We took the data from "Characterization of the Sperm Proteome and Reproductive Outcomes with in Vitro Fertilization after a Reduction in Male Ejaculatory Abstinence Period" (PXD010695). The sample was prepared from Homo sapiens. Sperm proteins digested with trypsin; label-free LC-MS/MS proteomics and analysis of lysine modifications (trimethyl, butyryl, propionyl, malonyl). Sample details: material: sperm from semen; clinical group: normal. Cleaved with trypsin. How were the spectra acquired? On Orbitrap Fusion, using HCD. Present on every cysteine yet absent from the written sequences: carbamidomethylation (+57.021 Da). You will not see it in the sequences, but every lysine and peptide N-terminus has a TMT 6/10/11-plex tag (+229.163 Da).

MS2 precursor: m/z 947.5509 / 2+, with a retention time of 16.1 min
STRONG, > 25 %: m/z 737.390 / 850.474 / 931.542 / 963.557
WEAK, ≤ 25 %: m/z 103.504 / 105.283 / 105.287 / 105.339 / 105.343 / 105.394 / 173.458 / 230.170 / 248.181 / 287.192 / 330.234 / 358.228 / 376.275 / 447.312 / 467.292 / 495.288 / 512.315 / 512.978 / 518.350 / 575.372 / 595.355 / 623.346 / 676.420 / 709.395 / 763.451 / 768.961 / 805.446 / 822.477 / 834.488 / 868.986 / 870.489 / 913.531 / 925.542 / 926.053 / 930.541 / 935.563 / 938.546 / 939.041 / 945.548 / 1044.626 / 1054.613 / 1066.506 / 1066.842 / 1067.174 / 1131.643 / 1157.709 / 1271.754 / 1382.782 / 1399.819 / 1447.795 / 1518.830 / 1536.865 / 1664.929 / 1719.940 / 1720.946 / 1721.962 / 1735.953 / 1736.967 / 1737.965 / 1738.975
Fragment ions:
m/z 376.275: y1 +K
m/z 447.312: y2 +A
m/z 518.350: y3 +A
m/z 575.372: y4 +G
m/z 676.420: y5 +T
m/z 763.451: y6 +S
m/z 834.488: y7 +A
m/z 931.542: y8 +P
m/z 1044.626: y9 +I
m/z 1157.709: y10 +I
m/z 1271.754: y11 +N
m/z 1399.819: y12 +Q
m/z 1536.865: y13 +H
m/z 287.192: b1 +G
m/z 358.228: b2 +A
m/z 495.288: b3 +H
m/z 623.346: b4 +Q
m/z 737.390: b5 +N
m/z 850.474: b6 +I
m/z 963.557: b7 +I
m/z 1131.643: b9 +PA
m/z 1447.795: b13
m/z 1518.830: b14 +A
m/z 913.531: y8-H2O
m/z 1382.782: y12-NH3
m/z 945.548: b7-H2O
m/z 330.234: a2
m/z 467.292: a3
m/z 595.355: a4
m/z 709.395: a5
m/z 822.477: a6
m/z 935.563: a7
m/z 938.546: prec-H2O^2
m/z 939.041: prec-NH3^2
m/z 230.170: cleaved tag
Suggested sequence: GAHQNIIPASTGAAK (confidence 99%)
Chemical formula: C77[13C]8H142N22[15N]2O24
Theoretical neutral mass: 1893.0838 Da
Precursor error: +1.8 ppm
Intensity explained: 78%
Bond coverage: 14 of 14
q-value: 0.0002
Protein: Glyceraldehyde-3-phosphate dehydrogenase, testis-specific (GAPDHS, O14556)
Species: Homo sapiens
Order not fixed by the main ion series: none